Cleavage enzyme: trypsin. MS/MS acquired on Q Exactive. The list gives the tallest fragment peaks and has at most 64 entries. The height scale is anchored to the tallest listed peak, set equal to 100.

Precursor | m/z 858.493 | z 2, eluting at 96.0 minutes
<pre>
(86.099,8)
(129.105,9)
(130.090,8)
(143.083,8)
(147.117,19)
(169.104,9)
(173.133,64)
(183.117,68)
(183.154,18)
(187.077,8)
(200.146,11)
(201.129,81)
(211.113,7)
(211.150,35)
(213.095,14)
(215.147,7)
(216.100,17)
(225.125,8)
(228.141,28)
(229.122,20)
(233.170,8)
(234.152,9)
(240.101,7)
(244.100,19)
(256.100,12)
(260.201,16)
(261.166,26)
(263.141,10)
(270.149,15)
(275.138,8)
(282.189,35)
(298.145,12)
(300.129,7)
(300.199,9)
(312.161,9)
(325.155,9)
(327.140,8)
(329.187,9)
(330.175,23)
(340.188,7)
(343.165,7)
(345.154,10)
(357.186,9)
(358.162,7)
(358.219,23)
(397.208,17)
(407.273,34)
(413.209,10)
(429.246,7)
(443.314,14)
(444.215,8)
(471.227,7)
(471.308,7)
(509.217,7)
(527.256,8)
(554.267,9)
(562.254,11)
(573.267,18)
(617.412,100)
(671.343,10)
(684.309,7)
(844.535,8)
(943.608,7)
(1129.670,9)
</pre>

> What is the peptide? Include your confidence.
{"VTVETGGEVQVPIFIK": "99%"}

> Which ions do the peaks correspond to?
m/z 617.412: y_5+
m/z 201.129: b_2+
m/z 183.117: b_2-H2O+
m/z 173.133: a_2+
m/z 211.150: int(PI)
m/z 282.189: b_3-H2O+
m/z 407.273: y_3+
m/z 228.141: int(VQ)
m/z 261.166: int(IF)
m/z 330.175: int(TVE)
m/z 358.219: int(PIF)
m/z 229.122: int(VE)
m/z 147.117: y_1+
m/z 244.100: int(GGE)
m/z 183.154: int(PI-CO)
m/z 216.100: int(TGG)
m/z 260.201: y_2+
m/z 200.146: int(VQ-CO)
m/z 129.105: y_1-H2O+
m/z 357.186: int(EVQ)
m/z 1129.670: y_10+
m/z 300.199: b_3+
m/z 312.161: int(TVE-H2O)
m/z 187.077: int(GE)
m/z 844.535: y_7+
m/z 86.099: immonium L/I
m/z 130.090: y_1-NH3+
m/z 233.170: int(IF-CO)
m/z 471.308: int(PIFI)
m/z 343.165: int(GGEV)
m/z 943.608: y_8+
m/z 429.246: b_4+
m/z 211.113: int(VE-H2O)